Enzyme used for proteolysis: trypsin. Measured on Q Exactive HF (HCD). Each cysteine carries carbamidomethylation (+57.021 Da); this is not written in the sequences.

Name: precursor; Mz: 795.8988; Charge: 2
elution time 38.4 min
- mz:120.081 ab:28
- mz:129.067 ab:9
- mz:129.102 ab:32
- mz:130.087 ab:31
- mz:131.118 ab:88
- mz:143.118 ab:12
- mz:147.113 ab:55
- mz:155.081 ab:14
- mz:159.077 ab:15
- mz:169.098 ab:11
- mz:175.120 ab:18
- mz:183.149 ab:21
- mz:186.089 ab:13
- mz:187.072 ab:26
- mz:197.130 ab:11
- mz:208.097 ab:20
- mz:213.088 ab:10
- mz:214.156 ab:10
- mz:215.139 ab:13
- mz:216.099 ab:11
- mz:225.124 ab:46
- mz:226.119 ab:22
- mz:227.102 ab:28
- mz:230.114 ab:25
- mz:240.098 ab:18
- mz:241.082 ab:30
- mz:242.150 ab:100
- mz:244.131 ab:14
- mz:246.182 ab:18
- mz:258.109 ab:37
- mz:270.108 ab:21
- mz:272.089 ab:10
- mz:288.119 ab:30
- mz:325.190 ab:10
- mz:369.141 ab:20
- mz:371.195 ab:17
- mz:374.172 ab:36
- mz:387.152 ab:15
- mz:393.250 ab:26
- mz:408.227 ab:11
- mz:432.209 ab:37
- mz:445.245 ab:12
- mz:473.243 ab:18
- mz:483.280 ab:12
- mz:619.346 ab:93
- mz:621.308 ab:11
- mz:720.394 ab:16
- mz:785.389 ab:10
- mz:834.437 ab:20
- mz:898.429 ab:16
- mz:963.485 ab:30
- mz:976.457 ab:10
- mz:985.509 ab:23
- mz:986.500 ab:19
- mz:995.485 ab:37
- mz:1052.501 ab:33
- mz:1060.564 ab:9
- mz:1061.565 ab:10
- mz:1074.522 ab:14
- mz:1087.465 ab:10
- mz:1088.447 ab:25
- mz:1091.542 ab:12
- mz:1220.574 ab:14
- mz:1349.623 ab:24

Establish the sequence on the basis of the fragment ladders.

The precursor ion (m/z 795.8988, charge 2+) has a neutral mass of 1589.783 Da.

y ions: C-terminus first, starting mass water plus a proton (19.018):
y1 147.113: +128.095 = K
y2 246.182: +99.069 = V
y3 393.250: +147.068 = F
y5 619.346: +226.096 = a gap (could be E + P, in either order)
y6 720.394: +101.048 = T
y7 834.437: +114.043 = N
y8 963.485: +129.048 = E
y9 1091.542: +128.057 = Q
y10 1220.574: +129.032 = E
y11 1349.623: +129.049 = E
Delta (MH+ - last y): 241.17 = a gap (could be K + L/I, in either order)

Reading the b ions from the N-terminus, with a proton (1.007) as the start:
b2 242.150: +241.143 = a gap (could be L/I + Q, in either order)
b3 371.195: +129.045 = E

These steps get as far as <241.143>EEQENT<226.096>FVK, leaving the gaps open.

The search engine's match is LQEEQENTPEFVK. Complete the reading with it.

LQ weighs 241.143, for the gap of 241.143.
PE weighs 226.095, for the gap of 226.096.
Whole peptide: calculated 1589.757 Da, measured 1589.783.

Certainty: good
Fragment assignments: 120.08 -> imm(F) | 129.10 -> y1-18 | 130.09 -> y1-17 | 147.11 -> y1 | 214.16 -> a2 | 225.12 -> b2-17 | 242.15 -> b2 | 246.18 -> y2 | 369.14 -> internal-QEE-18 | 371.20 -> b3 | 374.17 -> internal-PEF | 387.15 -> internal-QEE | 393.25 -> y3 | 473.24 -> y8-18^2 | 619.35 -> y5 | 720.39 -> y6 | 834.44 -> y7 | 963.49 -> y8 | 1091.54 -> y9 | 1220.57 -> y10 | 1349.62 -> y11